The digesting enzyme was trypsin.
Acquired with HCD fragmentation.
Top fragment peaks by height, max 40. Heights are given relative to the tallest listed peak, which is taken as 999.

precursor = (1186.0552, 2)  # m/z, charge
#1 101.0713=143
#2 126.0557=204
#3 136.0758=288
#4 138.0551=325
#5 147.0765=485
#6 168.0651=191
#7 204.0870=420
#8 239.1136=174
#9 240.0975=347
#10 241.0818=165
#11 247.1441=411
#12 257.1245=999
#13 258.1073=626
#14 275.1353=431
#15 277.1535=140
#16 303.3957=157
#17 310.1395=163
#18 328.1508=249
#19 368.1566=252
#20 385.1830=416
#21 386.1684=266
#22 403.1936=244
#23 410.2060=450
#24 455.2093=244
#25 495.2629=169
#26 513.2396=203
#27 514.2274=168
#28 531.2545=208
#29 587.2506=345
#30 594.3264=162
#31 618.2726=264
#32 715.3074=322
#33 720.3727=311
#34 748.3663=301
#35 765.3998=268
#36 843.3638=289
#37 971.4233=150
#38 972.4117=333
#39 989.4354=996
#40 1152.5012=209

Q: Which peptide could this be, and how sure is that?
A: VFYLAGNPDIEYPETMQQQQ
Confidence in the match: near certain, 99%
Competing matches: nothing close

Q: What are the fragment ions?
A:
* 101.0713 = Q immonium
* 136.0758 = Y immonium
* 147.0765 = y1
* 247.1441 = b2
* 257.1245 = y2-H2O
* 258.1073 = y2-NH3
* 275.1353 = y2
* 277.1535 = int(YL)
* 310.1395 = int(PET-H2O)
* 328.1508 = int(PET)
* 385.1830 = y3-H2O
* 386.1684 = y3-NH3
* 403.1936 = y3
* 410.2060 = b3
* 495.2629 = int(FYLA)
* 513.2396 = y4-H2O
* 514.2274 = y4-NH3
* 531.2545 = y4
* 587.2506 = int(PETMQ)
* 594.3264 = b5
* 618.2726 = int(PDIEY)
* 715.3074 = int(PETMQQ)
* 748.3663 = b7-NH3
* 765.3998 = b7
* 971.4233 = y8-H2O
* 972.4117 = y8-NH3
* 989.4354 = y8
* 1152.5012 = y9

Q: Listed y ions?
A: y1, y2, y3, y4, y8 and y9.

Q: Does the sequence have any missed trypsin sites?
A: Missed sites: 0.

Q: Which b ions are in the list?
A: b2, b3, b5 and b7.

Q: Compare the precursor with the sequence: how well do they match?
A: A theoretical m/z of 1186.0492 puts the error at +5.1 ppm.